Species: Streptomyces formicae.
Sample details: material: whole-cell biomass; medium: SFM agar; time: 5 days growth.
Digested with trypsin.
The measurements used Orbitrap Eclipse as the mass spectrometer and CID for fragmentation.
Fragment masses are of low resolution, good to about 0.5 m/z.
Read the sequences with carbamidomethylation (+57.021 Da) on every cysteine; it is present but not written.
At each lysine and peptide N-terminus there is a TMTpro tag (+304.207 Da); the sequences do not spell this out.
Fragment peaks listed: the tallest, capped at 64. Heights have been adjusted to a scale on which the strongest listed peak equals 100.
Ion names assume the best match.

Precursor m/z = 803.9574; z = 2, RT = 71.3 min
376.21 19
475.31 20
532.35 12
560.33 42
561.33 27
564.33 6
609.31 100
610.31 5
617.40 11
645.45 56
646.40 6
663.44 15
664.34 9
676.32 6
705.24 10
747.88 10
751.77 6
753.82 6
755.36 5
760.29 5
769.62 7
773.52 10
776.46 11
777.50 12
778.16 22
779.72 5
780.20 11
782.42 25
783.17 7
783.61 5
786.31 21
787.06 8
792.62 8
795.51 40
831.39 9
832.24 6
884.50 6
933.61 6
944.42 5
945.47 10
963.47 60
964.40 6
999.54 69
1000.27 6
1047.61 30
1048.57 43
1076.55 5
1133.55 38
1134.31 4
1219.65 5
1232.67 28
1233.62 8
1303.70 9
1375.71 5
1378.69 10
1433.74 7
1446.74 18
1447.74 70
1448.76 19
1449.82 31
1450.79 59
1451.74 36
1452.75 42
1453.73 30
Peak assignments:
y6 560.33
y9 831.39
y10 944.42
b3 564.33
b4 663.44
b5 776.46
b8 1047.61
b4-H2O 645.45
a12 1303.70
b4-H2O isotope 646.40
y9 isotope 832.24
Proposed peptide: GTTVLGVDIGGGTR (0.90)
Modifications: only the fixed ones
Explained intensity: 16%
Bond coverage: 4 of 13
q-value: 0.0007
Species: Streptomyces formicae